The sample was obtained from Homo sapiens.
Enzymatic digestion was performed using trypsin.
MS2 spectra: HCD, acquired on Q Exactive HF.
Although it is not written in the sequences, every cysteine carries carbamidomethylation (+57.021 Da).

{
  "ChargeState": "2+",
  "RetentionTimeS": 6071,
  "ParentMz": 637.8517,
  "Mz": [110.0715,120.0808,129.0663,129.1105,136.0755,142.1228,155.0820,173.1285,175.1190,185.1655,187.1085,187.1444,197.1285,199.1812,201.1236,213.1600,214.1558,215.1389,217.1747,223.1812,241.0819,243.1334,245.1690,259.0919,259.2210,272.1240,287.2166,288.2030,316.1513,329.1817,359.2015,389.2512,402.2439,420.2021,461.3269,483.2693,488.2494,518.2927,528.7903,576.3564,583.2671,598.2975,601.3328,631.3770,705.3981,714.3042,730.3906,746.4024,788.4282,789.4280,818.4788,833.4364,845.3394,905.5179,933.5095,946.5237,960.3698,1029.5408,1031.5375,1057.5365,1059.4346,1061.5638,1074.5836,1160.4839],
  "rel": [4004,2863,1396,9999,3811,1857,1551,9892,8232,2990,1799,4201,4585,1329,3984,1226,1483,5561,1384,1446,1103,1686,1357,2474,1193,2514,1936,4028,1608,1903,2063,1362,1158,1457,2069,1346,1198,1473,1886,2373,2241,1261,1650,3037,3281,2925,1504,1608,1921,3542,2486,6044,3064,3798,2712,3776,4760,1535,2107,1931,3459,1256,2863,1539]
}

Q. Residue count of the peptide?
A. Residue count: 11.

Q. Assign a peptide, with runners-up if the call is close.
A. TVQISDLETLR (prob. 99%)

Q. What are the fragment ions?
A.
173.1285	a_2
175.1190	y_1
201.1236	b_2
288.2030	y_2
316.1513	internal ISD
329.1817	b_3
389.2512	y_3
518.2927	y_4
528.7903	y_9-H2O²⁺
631.3770	y_5
746.4024	y_6
833.4364	y_7
946.5237	y_8
1074.5836	y_9

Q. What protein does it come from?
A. Protein arginine N-methyltransferase 2 (PRMT2, P55345), residues 313 to 323.

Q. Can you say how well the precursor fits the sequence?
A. Calc. m/z 637.8512, error +0.8 ppm.